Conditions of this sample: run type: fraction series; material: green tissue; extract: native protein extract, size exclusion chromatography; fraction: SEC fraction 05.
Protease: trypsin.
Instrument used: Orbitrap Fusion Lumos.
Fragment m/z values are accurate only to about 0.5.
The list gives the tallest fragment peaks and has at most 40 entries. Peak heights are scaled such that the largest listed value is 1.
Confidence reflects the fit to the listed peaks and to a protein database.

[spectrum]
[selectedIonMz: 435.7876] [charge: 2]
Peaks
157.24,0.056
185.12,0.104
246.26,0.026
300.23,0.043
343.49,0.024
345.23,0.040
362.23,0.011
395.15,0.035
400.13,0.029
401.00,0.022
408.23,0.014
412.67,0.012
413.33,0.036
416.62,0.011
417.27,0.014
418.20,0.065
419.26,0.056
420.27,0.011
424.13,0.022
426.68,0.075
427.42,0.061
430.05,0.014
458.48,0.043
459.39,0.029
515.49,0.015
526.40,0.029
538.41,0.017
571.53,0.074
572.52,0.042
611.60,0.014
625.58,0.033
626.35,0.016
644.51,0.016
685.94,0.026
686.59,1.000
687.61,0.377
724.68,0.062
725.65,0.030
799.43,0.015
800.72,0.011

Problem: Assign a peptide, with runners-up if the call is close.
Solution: ALDLLVVK [firm, 99%]

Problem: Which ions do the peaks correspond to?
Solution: 686.59 y6, 687.61 y6 M+1, 185.12 b2, 571.53 y5, 724.68 b7, 157.24 a2, 458.48 y4, 300.23 b3, 345.23 y3, 413.33 b4, 625.58 b6, 725.65 b7 M+1, 526.40 b5, 246.26 y2

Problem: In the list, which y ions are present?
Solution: y2, y3, y4, y5 and y6.

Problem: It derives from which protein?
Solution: Uncharacterized protein (SELMODRAFT_94618, D8RJN4), residues 70 to 77 (shared; other genes: 1).

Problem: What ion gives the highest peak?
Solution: Ion: y6. m/z: 686.59. Corresponds to the last 6 residues (DLLVVK), charge 1+.

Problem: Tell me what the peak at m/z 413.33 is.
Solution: The m/z 413.33 peak is b4, meaning the first 4 residues (ALDL), charge 1+.